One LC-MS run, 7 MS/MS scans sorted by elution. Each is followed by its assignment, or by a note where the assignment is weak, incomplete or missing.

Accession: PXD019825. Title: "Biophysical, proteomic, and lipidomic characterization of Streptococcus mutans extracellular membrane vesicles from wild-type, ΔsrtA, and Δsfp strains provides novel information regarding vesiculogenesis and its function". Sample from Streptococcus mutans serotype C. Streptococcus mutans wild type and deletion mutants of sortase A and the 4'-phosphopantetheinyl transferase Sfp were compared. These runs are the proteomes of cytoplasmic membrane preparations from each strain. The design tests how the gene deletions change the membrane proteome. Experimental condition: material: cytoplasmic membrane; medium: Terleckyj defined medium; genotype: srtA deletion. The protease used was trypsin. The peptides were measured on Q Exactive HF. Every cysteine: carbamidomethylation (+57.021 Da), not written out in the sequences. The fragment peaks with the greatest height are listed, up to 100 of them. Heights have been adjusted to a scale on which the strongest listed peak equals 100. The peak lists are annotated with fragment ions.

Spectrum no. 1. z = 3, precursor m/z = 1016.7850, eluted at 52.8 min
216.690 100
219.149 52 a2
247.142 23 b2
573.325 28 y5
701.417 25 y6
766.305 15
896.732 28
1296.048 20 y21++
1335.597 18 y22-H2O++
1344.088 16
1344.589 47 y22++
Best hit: VFNPPADYN(deam)EDDYYQREDDKPETVK [uncertain, 40%]; VFNPPADYNEDDYYQ(deam)REDDKPETVK [outside chance, 10%]; none of these [uncertain, 50%]

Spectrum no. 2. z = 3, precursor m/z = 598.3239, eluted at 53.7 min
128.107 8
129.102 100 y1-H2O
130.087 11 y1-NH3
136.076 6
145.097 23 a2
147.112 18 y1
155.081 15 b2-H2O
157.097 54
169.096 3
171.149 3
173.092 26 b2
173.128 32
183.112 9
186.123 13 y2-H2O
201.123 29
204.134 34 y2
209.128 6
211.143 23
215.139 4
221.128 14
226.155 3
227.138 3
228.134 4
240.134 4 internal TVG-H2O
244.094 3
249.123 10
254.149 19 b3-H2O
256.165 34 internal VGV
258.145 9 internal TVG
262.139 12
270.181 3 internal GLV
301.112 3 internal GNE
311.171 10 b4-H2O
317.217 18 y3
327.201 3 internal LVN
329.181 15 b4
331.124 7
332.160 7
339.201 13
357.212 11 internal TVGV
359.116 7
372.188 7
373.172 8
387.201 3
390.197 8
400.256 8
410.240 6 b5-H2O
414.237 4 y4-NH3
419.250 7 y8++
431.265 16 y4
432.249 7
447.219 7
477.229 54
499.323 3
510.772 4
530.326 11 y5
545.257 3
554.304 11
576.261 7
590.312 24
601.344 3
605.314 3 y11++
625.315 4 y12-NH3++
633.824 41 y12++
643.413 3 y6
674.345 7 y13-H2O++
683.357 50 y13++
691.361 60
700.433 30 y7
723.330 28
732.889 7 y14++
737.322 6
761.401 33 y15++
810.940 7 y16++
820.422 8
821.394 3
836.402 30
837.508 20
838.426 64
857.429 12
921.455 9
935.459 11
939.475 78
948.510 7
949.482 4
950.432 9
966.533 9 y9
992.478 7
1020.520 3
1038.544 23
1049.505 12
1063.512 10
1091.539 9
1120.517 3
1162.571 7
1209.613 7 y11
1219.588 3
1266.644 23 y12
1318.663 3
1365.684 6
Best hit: ATVGVVGNEQ(deam)HGLVNLGK [probable, 85%]; ATVGVVGN(deam)EQHGLVNLGK [outside chance, 10%]
These differ only in where the modification sits.
Mass error: +1.1 ppm | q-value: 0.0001 | Order taken from the database: A1-T2, N8-E9

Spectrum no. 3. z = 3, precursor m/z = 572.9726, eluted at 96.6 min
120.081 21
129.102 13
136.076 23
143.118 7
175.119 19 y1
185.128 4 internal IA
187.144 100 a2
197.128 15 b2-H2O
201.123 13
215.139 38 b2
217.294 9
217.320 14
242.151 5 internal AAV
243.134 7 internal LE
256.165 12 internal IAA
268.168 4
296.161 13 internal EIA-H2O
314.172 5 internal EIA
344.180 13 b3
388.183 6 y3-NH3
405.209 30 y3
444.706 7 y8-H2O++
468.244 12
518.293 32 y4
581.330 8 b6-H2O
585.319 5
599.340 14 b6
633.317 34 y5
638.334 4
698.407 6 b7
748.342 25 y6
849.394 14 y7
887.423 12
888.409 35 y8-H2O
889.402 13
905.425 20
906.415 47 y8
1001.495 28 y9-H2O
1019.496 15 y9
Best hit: TLEIAAVLGTN(deam)DITER [secure, 99%]
Mass error: +1.1 ppm | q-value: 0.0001 | Order taken from the database: T1-L2, I4-A6, T14-E15

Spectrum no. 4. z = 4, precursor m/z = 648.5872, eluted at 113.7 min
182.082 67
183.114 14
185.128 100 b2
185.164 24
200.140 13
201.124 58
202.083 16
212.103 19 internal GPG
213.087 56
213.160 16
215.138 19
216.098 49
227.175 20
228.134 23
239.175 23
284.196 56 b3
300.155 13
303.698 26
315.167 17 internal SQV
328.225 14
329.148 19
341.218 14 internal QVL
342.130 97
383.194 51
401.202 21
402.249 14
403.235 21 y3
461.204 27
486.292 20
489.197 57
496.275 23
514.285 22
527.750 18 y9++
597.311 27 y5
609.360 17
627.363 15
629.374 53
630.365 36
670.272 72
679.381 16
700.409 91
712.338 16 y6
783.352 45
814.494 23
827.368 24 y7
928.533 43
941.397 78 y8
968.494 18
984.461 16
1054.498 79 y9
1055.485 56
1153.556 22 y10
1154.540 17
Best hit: IAVLGPGSWGTALSQVLNDN(deam)GHEVR [probable, 90%]
Mass error: +2.2 ppm | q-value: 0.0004 | Order taken from the database: I1-A2, L4-Q15, G21-H22, E23-R25

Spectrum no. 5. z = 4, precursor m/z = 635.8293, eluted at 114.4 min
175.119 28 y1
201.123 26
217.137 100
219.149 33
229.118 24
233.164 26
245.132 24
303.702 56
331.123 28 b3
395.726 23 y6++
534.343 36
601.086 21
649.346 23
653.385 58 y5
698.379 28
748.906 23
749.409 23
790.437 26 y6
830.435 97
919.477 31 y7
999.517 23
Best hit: TNDLVFLQFDKEGIEHFAFLR isolated at M+1 [favoured, 80%]; TNDLVFLQ(deam)FDKEGIEHFAFLR [outside chance, 5%]
Either deamidation, or the instrument picked a heavier isotope.

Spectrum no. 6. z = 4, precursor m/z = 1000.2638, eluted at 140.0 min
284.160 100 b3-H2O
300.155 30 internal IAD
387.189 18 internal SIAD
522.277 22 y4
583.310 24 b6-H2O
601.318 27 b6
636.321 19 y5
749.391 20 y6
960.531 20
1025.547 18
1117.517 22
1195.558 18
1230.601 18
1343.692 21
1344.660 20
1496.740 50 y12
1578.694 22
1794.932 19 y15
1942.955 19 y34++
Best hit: ITSIADIPAGYIDKENELIFGIQN(deam)DELFKLNFMPK [outside chance, 15%]; ITSIADIPAGYIDKENELIFGIQNDELFKLN(deam)FMPK [outside chance, 10%]; none of these [favoured, 75%]
These differ only in where the modification sits.

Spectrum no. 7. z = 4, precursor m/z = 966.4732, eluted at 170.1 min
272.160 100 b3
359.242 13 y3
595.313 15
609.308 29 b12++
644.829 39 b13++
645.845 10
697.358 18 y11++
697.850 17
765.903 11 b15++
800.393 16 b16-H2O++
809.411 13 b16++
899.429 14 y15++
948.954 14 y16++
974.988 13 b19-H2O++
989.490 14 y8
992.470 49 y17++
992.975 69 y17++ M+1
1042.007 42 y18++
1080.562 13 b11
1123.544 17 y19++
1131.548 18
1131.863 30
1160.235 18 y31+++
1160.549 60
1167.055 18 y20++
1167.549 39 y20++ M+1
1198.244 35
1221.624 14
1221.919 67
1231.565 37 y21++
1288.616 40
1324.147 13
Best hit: TVALSGLDTLSHALESYVSVMASDFTRPWSMEAIR, carrying a sodium ion in place of a proton (+21.982 Da) at an undetermined site [uncertain, 40%]; none of these [uncertain, 60%]